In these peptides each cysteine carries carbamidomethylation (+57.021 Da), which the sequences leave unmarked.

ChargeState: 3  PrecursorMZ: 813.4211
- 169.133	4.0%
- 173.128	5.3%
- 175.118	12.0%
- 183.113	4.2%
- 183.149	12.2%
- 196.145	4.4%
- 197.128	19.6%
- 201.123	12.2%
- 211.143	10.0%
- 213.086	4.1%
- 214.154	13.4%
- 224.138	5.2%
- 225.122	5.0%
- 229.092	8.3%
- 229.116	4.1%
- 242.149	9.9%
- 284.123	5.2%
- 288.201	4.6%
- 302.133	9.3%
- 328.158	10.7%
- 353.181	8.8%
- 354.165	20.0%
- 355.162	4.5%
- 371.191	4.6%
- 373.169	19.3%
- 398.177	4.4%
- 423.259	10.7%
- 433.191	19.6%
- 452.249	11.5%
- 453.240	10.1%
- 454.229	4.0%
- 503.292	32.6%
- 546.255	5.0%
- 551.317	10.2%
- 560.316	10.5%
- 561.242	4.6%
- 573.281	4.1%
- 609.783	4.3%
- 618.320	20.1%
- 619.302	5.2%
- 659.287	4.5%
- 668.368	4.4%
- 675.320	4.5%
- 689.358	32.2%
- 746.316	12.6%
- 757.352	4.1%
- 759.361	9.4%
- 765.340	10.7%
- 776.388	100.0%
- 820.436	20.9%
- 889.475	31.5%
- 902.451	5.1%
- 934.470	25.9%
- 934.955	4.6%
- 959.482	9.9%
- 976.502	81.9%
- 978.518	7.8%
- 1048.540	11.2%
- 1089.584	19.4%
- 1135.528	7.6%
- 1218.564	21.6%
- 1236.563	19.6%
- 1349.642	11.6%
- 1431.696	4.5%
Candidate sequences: {"ATEAVTGDKDFTLLSISADNTIR": 0.99}
Formula: C104H172N28O39 | Calculated mass: 2437.2336 Da | Precursor error: +3.2 ppm | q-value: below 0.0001 | Protein: PREB (MEDL_9199, A0A8S3QFF7) | Position in protein: 352-374 | Observed mass: 2437.241 Da | Order not shown by the fragments: A1-E3, V5-T6, G7-F11, N20-T21
Interpreted peaks: 173.13 int VT-CO | 175.12 y1 | 183.11 int VT-H2O | 201.12 int VT | 284.12 b3-H2O | 288.20 y2 | 302.13 b3 | 355.16 b4-H2O | 373.17 b4 | 454.23 b5-H2O | 503.29 y4 | 573.28 b6 | 609.78 b12-H2O++ | 618.32 y5 | 675.32 b13++ | 689.36 y6 | 759.36 y7-NH3 | 776.39 y7 | 889.48 y8 | 902.45 b18-NH3++ | 959.48 y9-NH3 | 976.50 y9 | 1089.58 y10 | 1135.53 b11 | 1218.56 b12-H2O | 1236.56 b12 | 1349.64 b13

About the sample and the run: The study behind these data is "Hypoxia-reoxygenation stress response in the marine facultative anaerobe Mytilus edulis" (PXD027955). Sample source (organism): Mytilus edulis. Conditions of this sample: material: digestive gland mitochondria; extract: phosphoprotein enrichment; treatment: normoxic control. The proteins had been digested by trypsin. Acquired on Q Exactive.